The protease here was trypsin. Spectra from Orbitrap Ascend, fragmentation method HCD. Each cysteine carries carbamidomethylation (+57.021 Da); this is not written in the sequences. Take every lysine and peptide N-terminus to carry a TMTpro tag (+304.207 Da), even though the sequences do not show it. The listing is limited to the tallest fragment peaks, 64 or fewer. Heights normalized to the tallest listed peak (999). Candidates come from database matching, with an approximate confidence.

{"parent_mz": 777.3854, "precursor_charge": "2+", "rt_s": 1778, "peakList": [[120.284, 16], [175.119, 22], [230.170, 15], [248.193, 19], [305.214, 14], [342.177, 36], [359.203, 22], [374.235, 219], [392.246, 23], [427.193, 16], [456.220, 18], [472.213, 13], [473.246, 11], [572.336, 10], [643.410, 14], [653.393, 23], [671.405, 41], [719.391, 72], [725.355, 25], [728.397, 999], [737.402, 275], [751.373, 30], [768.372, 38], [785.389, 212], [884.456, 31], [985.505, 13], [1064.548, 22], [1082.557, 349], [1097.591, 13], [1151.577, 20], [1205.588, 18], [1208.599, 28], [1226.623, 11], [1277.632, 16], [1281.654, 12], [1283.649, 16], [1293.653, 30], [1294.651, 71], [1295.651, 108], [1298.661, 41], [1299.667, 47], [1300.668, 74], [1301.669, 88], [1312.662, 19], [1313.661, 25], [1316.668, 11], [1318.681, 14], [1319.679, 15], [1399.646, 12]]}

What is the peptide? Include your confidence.
S(ph)PTVPSQNPSR (confidence 99%)

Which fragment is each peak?
175.119 y1 | 305.214 intact tag | 342.177 y3-NH3 | 359.203 y3 | 427.193 internal-PSQN | 456.220 y4-NH3 | 472.213 b1 | 473.246 y4 | 572.336 b3-H3PO4 | 671.405 b4-H3PO4 | 728.397 precursor-H3PO4^2 | 751.373 b4-H2O | 768.372 precursor-H2O^2 | 785.389 y7 | 884.456 y8 | 985.505 y9 | 1064.548 y10-H2O | 1082.557 y10 | 1097.591 b8-H3PO4

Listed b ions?
b1.

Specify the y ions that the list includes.
y1, y3, y4, y7, y8, y9 and y10.

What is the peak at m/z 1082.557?
Peak m/z 1082.557 -> y10: the last 10 residues (PTVPSQNPSR), charge 1+.